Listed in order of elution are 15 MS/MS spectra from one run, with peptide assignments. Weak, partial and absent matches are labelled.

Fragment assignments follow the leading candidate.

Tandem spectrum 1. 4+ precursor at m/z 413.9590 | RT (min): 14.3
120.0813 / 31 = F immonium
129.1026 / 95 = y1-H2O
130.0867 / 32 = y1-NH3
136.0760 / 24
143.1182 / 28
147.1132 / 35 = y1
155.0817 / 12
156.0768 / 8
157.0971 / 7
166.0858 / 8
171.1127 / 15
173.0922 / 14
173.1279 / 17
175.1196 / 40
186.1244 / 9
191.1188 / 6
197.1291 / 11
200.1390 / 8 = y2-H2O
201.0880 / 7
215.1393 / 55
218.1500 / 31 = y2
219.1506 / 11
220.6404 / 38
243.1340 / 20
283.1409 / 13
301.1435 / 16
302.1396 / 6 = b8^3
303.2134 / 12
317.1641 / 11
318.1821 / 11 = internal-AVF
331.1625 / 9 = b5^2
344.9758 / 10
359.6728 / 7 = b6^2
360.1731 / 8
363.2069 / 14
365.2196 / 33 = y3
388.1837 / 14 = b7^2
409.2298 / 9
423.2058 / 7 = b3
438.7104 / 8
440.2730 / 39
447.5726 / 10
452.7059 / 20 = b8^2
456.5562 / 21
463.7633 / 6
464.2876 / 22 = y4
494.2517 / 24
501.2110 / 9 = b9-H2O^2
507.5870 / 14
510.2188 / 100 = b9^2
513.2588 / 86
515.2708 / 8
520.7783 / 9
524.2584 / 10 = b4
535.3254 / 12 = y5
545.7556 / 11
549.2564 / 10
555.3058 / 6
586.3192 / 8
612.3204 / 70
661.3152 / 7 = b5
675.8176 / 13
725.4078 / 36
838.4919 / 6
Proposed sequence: RHETHGGEDVAVFAK
Confidence: almost certain
Modified residues: none | Bond coverage: 12 of 14

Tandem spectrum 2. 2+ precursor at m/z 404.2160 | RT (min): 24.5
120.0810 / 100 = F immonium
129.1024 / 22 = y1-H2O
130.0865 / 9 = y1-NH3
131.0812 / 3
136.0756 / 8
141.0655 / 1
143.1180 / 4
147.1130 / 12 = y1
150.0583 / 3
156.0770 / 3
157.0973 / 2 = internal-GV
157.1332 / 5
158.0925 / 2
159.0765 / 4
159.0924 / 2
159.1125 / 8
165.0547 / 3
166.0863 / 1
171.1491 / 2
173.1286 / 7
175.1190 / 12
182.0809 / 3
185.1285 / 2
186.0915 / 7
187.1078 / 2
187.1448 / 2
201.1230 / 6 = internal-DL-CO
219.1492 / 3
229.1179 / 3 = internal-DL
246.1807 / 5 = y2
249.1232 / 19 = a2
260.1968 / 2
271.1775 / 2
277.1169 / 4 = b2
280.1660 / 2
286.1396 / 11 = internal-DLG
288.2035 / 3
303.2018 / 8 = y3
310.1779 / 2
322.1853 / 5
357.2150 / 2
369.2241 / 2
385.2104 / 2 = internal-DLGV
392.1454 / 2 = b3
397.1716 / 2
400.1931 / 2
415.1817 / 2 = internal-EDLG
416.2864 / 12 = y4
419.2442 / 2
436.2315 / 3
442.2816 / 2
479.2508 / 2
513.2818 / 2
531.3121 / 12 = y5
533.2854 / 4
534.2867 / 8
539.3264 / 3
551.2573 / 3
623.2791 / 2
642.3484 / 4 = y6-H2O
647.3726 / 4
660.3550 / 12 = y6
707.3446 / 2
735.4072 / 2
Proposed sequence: FEDLGVK
Confidence: almost certain
Modified residues: none | Bond coverage: 6 of 6 | Protein match: Trifunctional enzyme subunit alpha, mitochondrial (Hadha, Q8BMS1)

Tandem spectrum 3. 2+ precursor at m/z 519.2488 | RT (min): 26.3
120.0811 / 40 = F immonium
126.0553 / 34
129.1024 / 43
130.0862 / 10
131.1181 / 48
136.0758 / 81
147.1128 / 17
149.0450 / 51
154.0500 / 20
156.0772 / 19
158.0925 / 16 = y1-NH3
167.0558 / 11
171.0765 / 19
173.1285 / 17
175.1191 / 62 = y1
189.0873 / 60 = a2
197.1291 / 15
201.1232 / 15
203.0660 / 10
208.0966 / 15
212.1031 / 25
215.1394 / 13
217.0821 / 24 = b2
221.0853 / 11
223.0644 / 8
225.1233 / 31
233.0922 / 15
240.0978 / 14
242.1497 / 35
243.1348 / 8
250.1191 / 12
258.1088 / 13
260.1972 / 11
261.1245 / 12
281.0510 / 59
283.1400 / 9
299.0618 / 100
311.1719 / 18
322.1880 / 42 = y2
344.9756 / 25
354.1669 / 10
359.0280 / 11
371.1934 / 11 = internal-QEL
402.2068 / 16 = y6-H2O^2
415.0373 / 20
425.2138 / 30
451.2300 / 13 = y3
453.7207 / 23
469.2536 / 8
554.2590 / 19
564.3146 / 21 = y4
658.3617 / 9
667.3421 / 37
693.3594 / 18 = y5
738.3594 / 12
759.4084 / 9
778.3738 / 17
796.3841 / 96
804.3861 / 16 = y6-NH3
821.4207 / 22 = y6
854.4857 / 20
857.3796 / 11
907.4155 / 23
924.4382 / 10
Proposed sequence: SEQELEFR
Confidence: almost certain
Modified residues: none | Bond coverage: 6 of 7 | Protein match: MICOS complex subunit Mic60 (Immt, Q8CAQ8)

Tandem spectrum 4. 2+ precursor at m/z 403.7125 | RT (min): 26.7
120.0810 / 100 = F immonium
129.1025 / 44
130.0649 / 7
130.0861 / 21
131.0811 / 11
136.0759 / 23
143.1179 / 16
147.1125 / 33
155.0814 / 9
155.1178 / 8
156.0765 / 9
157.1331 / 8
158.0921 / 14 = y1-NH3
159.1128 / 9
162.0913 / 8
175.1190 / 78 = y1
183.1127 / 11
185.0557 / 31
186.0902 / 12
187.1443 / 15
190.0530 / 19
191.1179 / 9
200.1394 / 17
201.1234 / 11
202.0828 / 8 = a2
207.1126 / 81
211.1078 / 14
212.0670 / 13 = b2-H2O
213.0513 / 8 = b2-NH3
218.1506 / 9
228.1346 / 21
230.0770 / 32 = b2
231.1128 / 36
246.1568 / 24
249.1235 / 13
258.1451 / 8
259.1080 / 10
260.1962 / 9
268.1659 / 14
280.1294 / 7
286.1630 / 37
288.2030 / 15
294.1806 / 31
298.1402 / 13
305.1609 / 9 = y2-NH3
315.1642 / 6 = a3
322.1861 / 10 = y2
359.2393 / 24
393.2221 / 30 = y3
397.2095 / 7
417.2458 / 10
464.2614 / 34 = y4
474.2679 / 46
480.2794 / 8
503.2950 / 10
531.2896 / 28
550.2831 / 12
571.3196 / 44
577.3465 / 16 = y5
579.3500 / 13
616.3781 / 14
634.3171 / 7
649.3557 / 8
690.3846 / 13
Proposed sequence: DNLAAFR
Confidence: almost certain
Modified residues: none | Bond coverage: 5 of 6 | Protein match: 2-Hydroxyacid oxidase 2 (Hao2, Q9NYQ2)

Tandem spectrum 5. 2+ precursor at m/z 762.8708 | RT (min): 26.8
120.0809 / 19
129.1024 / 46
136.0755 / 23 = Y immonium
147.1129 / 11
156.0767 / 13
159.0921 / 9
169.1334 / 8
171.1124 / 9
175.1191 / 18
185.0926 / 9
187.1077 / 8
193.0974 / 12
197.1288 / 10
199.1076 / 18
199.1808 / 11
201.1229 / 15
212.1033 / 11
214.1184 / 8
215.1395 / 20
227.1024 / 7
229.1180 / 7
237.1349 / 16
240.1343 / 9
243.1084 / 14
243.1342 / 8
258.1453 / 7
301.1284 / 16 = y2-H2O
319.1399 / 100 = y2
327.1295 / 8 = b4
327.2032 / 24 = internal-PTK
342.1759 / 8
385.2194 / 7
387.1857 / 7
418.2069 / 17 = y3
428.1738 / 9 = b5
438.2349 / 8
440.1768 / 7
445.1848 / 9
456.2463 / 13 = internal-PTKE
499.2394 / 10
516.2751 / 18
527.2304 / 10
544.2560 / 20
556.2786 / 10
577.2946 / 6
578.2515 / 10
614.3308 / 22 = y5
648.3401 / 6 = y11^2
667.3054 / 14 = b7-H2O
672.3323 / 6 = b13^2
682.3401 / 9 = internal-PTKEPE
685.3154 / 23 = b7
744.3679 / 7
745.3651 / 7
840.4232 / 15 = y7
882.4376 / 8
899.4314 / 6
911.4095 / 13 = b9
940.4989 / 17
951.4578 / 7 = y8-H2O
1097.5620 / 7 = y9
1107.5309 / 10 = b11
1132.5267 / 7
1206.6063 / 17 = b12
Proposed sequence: GGDPTKEPEPVVHY
Confidence: almost certain
Modified residues: none | Bond coverage: 8 of 13 | Protein match: NADH dehydrogenase [ubiquinone] 1 beta subcomplex subunit 8, mitochondrial (Ndufb8, Q9D6J5)

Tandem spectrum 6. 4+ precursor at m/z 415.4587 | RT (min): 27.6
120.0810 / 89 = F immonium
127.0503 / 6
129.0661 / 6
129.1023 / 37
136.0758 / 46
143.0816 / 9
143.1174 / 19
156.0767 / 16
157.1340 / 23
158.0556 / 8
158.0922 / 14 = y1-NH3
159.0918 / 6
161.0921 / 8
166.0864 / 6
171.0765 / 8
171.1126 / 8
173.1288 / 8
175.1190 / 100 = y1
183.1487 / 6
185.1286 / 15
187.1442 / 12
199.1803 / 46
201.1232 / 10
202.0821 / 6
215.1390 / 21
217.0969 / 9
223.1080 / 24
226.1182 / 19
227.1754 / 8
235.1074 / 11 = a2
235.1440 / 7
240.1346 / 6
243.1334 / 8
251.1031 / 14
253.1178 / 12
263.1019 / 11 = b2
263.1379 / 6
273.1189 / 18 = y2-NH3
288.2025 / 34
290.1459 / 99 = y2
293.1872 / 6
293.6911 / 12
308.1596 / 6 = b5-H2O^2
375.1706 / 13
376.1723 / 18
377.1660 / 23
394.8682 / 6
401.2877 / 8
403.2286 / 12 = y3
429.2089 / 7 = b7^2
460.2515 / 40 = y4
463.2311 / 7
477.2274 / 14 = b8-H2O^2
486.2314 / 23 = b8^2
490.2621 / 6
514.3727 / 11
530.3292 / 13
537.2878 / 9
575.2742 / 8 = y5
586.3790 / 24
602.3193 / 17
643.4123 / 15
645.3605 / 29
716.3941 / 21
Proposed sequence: FDKIEHSNLDGLDR
Confidence: almost certain
Modified residues: none | Bond coverage: 8 of 13 | Protein match: Low-density lipoprotein receptor-related protein 2 (Lrp2, A2ARV4)

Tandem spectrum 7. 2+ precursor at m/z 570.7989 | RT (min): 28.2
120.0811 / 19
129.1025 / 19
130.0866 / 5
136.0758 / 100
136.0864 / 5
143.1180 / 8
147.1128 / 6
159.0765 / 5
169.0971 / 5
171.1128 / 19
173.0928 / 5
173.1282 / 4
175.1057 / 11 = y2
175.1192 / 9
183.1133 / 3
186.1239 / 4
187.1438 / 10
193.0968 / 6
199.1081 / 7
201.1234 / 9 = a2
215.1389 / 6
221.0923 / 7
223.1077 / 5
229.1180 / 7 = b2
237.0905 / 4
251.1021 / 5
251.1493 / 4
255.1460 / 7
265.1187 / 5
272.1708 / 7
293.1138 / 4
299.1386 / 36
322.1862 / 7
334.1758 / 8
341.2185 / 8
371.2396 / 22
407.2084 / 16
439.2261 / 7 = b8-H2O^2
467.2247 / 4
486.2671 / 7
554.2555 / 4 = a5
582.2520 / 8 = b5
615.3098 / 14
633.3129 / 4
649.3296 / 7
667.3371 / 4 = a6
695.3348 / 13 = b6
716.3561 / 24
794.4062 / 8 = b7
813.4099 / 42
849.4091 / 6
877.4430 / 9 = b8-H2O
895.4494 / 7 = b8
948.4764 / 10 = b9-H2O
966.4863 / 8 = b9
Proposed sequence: VETDHIVTAVG
Confidence: almost certain
Modified residues: none | Bond coverage: 6 of 10

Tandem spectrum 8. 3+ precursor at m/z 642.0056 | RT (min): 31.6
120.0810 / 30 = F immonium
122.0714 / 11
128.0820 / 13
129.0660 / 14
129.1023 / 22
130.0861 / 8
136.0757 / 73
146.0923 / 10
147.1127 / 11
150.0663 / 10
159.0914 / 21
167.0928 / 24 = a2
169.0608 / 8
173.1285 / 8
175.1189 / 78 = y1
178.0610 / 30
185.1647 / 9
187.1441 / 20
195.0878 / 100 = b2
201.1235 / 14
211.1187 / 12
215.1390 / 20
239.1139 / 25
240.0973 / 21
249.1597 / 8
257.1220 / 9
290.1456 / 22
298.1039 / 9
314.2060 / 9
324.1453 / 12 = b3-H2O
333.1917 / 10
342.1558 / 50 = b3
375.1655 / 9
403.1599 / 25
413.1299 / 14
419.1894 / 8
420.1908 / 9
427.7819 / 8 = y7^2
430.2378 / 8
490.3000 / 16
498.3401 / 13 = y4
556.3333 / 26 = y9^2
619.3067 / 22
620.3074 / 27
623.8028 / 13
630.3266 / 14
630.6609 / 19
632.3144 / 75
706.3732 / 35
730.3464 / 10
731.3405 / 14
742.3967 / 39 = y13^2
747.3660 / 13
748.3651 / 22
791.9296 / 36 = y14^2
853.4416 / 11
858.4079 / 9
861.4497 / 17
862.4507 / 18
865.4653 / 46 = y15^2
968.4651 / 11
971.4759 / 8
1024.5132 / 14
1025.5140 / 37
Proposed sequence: GHFVAGEDQESIRPLIR
Confidence: highly likely
Modified residues: none | Bond coverage: 7 of 16 | Protein match: Proline dehydrogenase 1, mitochondrial (Prodh, Q9WU79)

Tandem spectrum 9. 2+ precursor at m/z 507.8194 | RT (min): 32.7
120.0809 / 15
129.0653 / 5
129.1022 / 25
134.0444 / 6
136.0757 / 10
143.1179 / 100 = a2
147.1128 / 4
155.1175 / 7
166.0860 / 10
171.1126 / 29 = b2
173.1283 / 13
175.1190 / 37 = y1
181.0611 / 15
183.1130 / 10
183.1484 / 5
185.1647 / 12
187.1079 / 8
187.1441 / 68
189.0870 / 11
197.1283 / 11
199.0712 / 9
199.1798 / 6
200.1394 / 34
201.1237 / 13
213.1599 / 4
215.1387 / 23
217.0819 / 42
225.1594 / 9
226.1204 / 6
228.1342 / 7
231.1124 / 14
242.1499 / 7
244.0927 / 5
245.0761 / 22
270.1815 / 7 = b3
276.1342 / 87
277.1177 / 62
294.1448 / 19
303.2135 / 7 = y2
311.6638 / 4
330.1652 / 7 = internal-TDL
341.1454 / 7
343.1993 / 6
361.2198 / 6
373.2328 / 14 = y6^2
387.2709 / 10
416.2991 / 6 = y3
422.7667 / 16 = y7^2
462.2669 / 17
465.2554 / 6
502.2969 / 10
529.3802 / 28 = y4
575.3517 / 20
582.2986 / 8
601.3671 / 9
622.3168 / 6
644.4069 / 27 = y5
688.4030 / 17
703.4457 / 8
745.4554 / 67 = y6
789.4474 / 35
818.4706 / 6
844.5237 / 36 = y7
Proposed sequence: GIVTDLIKR
Confidence: almost certain
Modified residues: none | Bond coverage: 7 of 8 | Protein match: Stress-70 protein, mitochondrial (Hspa9, P38647)

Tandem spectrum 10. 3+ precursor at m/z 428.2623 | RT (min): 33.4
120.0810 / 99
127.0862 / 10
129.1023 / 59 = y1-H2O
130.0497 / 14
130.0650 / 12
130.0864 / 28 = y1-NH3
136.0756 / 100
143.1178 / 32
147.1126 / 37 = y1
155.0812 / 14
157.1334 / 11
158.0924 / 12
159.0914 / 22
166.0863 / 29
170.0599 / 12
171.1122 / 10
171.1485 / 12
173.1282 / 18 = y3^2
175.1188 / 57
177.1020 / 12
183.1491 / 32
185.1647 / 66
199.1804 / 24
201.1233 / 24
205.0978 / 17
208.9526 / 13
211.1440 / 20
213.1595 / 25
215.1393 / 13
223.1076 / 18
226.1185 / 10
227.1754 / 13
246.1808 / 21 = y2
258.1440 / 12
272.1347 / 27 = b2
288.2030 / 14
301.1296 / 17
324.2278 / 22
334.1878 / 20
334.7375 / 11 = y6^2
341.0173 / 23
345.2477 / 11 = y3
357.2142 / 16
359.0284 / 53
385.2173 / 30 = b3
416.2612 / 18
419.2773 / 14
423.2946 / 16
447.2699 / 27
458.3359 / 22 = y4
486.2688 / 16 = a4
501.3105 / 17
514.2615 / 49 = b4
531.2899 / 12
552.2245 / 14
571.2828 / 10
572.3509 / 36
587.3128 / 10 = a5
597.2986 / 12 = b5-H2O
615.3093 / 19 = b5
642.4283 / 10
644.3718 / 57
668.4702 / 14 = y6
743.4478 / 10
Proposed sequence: RDLETPIIVVK
Confidence: almost certain
Modified residues: none | Bond coverage: 8 of 10 | Protein match: Villin-1 (Vil1, Q62468)

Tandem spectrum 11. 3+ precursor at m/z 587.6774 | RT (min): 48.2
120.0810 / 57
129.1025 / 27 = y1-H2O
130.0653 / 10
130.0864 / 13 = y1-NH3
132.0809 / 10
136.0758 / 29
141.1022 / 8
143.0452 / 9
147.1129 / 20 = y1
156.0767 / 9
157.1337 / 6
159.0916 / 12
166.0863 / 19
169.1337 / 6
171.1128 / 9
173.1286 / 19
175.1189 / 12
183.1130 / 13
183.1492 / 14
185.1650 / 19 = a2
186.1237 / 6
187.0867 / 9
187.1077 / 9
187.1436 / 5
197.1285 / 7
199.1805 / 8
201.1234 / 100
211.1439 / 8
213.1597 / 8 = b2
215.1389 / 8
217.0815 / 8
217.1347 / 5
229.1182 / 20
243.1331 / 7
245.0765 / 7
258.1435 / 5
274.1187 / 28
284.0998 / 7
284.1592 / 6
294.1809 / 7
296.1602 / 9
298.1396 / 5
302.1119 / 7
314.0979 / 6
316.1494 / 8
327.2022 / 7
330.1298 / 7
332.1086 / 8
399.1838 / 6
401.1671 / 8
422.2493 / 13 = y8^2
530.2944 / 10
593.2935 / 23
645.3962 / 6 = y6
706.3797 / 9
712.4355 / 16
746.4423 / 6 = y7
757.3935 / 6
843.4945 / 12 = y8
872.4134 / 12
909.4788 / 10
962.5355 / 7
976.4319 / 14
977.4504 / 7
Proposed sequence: LVPPTPAEIPTAIQSVK
Confidence: highly likely
Modified residues: none | Bond coverage: 5 of 16 | Protein match: ATP synthase F(0) complex subunit g, mitochondrial (Atp5mg, Q9CPQ8)

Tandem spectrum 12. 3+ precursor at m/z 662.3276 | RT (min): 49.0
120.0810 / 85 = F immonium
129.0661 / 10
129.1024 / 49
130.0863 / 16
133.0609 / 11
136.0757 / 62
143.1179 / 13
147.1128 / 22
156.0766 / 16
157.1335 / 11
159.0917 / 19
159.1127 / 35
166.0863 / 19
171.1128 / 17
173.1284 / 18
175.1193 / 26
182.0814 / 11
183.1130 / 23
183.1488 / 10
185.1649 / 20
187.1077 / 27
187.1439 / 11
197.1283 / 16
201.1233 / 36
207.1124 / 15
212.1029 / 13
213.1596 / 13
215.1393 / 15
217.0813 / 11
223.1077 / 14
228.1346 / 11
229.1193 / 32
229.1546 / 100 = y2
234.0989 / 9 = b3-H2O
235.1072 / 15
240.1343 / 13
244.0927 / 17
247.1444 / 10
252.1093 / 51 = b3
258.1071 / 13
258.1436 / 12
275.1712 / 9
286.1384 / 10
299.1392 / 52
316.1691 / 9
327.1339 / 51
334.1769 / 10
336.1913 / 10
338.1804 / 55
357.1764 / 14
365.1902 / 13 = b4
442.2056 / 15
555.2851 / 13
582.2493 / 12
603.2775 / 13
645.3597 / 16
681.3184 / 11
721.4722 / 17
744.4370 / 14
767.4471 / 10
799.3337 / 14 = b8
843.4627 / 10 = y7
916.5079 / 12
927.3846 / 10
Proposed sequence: GGHIN(deam)DGFLTEDERLTPL
Confidence: less likely

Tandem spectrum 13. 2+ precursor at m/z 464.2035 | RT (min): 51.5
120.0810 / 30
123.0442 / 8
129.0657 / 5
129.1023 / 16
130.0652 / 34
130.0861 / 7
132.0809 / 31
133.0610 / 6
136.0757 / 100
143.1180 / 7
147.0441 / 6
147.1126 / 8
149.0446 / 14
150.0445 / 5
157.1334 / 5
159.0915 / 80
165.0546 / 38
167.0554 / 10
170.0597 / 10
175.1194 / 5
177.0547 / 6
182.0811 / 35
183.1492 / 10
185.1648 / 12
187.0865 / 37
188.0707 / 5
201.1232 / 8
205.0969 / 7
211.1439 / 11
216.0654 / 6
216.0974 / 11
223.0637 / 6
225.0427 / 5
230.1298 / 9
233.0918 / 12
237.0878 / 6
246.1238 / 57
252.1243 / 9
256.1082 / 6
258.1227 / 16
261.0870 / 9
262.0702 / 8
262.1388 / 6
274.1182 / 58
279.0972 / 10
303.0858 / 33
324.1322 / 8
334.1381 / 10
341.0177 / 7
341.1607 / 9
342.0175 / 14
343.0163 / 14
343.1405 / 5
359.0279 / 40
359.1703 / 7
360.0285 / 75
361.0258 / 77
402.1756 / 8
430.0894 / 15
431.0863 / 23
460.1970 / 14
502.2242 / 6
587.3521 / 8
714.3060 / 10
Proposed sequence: unidentified

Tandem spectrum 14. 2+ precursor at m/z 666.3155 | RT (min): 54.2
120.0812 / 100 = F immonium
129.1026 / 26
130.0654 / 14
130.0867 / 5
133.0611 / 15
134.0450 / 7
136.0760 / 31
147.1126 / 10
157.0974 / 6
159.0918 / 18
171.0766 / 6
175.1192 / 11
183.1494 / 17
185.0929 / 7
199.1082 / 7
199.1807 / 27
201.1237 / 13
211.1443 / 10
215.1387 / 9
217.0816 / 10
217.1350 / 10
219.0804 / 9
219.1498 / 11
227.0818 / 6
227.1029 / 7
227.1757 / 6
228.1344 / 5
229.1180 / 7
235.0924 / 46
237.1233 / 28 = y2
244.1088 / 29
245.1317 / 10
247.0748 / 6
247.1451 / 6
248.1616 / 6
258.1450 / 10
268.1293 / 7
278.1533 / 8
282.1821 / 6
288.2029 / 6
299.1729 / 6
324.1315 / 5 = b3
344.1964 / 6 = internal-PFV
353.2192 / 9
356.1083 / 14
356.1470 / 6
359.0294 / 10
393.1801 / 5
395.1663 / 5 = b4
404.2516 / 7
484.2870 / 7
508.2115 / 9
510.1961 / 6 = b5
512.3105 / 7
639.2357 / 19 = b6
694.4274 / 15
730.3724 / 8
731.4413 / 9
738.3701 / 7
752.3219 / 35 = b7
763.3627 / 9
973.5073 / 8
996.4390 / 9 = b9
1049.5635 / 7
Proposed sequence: ADHADEIPFVFA
Confidence: almost certain
Modified residues: none | Bond coverage: 7 of 11 | Protein match: Acylcarnitine hydrolase (Ces2c, Q91WG0)

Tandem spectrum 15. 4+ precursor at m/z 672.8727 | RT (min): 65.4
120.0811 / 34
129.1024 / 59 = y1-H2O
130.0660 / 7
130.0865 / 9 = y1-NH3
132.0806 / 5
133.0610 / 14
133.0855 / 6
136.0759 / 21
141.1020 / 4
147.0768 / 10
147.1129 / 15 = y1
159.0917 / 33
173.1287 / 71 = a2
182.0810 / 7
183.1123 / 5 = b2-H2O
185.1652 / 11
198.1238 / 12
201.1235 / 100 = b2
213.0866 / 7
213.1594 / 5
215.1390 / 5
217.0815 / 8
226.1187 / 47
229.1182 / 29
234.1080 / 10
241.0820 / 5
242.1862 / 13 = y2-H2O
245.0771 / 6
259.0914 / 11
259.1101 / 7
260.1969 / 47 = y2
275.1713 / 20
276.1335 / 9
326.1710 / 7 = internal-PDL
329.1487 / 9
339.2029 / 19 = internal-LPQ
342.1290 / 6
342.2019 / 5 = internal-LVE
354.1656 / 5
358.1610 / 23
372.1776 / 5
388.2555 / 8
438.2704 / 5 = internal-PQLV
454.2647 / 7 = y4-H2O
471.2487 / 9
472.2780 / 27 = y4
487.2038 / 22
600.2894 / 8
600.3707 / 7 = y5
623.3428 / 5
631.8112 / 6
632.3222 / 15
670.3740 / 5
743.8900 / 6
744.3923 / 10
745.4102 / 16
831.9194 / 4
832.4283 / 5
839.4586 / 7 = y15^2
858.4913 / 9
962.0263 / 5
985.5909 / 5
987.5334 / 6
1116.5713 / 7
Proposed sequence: SLPQLVEMIADHQIETGLLKPDLK
Confidence: highly likely
Modified residues: none | Bond coverage: 6 of 23 | Protein match: Electrogenic sodium bicarbonate cotransporter 1 (Slc4a4, O88343)

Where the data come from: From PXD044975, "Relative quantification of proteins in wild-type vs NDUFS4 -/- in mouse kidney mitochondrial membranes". The sample was sourced from Mus musculus. The study examines how loss of complex I subunit NDUFS4, in a mouse model of Leigh syndrome, affects complex I structure, assembly and function. This dataset gives label-free relative quantification of proteins in kidney mitochondrial membranes from wild-type and ndufs4 knockout littermates, with repeated injections of one sample per genotype. Recorded for this sample: material: kidney mitochondrial membranes; genotype: Ndufs4 knockout (-/-); health: Leigh syndrome model; time: age 4-5 weeks. The proteins underwent trypsin digestion. Note that the data were acquired on Q Exactive HF with HCD fragmentation.